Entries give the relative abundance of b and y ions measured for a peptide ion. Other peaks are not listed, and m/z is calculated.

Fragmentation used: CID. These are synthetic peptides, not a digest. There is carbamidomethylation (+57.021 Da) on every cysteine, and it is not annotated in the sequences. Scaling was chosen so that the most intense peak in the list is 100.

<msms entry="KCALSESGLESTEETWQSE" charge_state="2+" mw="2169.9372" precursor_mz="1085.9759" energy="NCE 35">
<mz_array>360.170 363.151 473.254 538.258 549.230 560.286 581.774 632.298 650.278 689.329 696.819 761.341 776.361 779.321 811.864 833.382 904.904 908.363 946.466 968.933 1009.411 1012.449 1075.509 1096.443 1162.541 1225.485 1263.589 1338.570 1392.631 1395.591 1482.623 1521.674 1611.666 1622.721 1698.698 1808.801 1811.782 1882.819 1936.859</mz_array>
<intensity_array>3 11 18 2 18 11 1 9 16 30 4 6 29 15 6 17 20 15 100 85 21 77 69 7 44 30 41 9 52 20 29 76 11 64 32 76 8 5 2</intensity_array>
<annotation>"b3" "y3" "b4" "b10^2" "y4" "b5" "b11^2" "b12^2" "y5" "b6" "b13^2" "b14^2" "b7" "y6" "b15^2" "b8" "b16^2" "y7" "b9" "b17^2" "y8" "b18^2" "b10" "y9" "b11" "y10" "b12" "y11" "b13" "y12" "y13" "b14" "y14" "b15" "y15" "b16" "y16" "y17" "b17"</annotation>
</msms>

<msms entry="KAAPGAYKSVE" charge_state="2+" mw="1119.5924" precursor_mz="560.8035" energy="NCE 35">
<mz_array>200.139 247.129 271.176 334.161 368.229 394.227 425.251 437.743 461.237 462.256 487.277 496.288 625.319 659.351 696.356 753.378 787.446 850.430 874.478 921.468 973.547 992.505</mz_array>
<intensity_array>8 7 28 3 3 1 12 7 16 9 79 32 9 21 4 8 31 100 7 35 8 38</intensity_array>
<annotation>"b2" "y2" "b3" "y3" "b4" "b8^2" "b5" "b9^2" "y9^2" "y4" "b10^2" "b6" "y5" "b7" "y6" "y7" "b8" "y8" "b9" "y9" "b10" "y10"</annotation>
</msms>

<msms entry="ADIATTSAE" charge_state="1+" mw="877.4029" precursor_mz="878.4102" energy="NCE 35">
<mz_array>371.193 407.177 472.240 508.225 573.288 579.262 660.320 692.346 731.357</mz_array>
<intensity_array>2 5 10 15 21 7 34 6 100</intensity_array>
<annotation>"b4" "y4" "b5" "y5" "b6" "y6" "b7" "y7" "b8"</annotation>
</msms>

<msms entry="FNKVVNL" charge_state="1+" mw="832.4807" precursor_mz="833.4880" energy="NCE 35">
<mz_array>246.145 262.119 345.213 390.214 444.282 489.282 572.377 588.350 686.420 702.393</mz_array>
<intensity_array>1 4 2 17 2 74 17 100 3 44</intensity_array>
<annotation>"y2" "b2" "y3" "b3" "y4" "b4" "y5" "b5" "y6" "b6"</annotation>
</msms>

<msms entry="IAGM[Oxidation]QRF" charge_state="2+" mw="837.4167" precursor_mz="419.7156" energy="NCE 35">
<mz_array>166.086 185.128 242.150 299.144 322.187 327.655 337.176 363.174 389.185 450.246 517.244 597.281 654.303 673.345 725.340</mz_array>
<intensity_array>8 35 3 2 4 14 17 13 6 9 3 4 100 5 31</intensity_array>
<annotation>"y1" "b2" "b3" "y4^2" "y2" "y5^2" "b6^2" "y6^2" "b4" "y3" "b5" "y4" "y5" "b6" "y6"</annotation>
</msms>

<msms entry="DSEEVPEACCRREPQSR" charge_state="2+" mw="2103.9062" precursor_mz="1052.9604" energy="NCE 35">
<mz_array>487.262 616.305 660.306 745.312 772.406 773.354 809.833 822.888 857.352 858.359 887.410 922.389 928.507 951.931 965.905 995.447 1017.383 1333.515 1489.616 1618.658</mz_array>
<intensity_array>13 8 12 8 3 3 6 13 6 3 14 6 3 6 29 100 5 3 5 3</intensity_array>
<annotation>"y4" "y5" "y10^2" "b12^2" "y6" "y12^2" "b13^2" "y13^2" "b8" "b14^2" "y14^2" "b15^2" "y7" "y15^2" "b16^2" "y16^2" "b9" "b11" "b12" "b13"</annotation>
</msms>

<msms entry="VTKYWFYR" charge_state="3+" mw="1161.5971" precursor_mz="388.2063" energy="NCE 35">
<mz_array>175.119 201.123 243.129 336.169 338.182 339.684 413.218 417.700 481.748 485.251 492.282 532.272 671.330 678.361 834.393</mz_array>
<intensity_array>3 13 8 2 34 14 6 1 100 23 2 19 2 4 5</intensity_array>
<annotation>"y1" "b2" "y3^2" "y4^2" "y2" "b5^2" "b6^2" "y5^2" "y6^2" "y3" "b4" "y7^2" "y4" "b5" "y5"</annotation>
</msms>

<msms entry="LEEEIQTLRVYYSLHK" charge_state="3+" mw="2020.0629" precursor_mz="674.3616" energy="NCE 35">
<mz_array>243.134 372.177 501.219 533.296 556.801 589.838 606.335 614.303 640.362 647.351 704.391 760.933 810.414 825.454 889.975 909.483 937.986 954.497</mz_array>
<intensity_array>5 1 2 3 2 1 1 1 7 3 13 12 2 18 100 2 1 13</intensity_array>
<annotation>"b2" "b3" "b4" "y8^2" "b9^2" "y9^2" "b10^2" "b5" "y10^2" "y5" "y11^2" "y12^2" "y6" "y13^2" "y14^2" "y7" "b15^2" "y15^2"</annotation>
</msms>

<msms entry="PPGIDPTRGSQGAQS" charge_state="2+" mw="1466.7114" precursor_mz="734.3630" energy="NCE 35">
<mz_array>252.134 365.218 480.245 553.783 582.294 608.799 617.812 634.279 678.346 681.842 685.837 834.447 891.468 988.481 1103.508 1234.617 1273.613 1370.666</mz_array>
<intensity_array>2 4 65 3 2 1 5 1 2 25 22 2 1 100 7 3 2 3</intensity_array>
<annotation>"b3" "b4" "b5" "b11^2" "b12^2" "y12^2" "b13^2" "y7" "b7" "b14^2" "y14^2" "b8" "b9" "y10" "y11" "b13" "y13" "y14"</annotation>
</msms>

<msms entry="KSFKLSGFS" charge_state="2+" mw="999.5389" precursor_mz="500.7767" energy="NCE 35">
<mz_array>216.134 253.118 363.203 374.721 397.172 436.729 448.255 491.298 510.256 604.382 638.351 691.414 748.435 785.419 872.451 895.504</mz_array>
<intensity_array>2 8 6 2 4 2 25 100 4 10 6 8 8 22 88 6</intensity_array>
<annotation>"b2" "y2" "b3" "b7^2" "y4" "y8^2" "b8^2" "b4" "y5" "b5" "y6" "b6" "b7" "y7" "y8" "b8"</annotation>
</msms>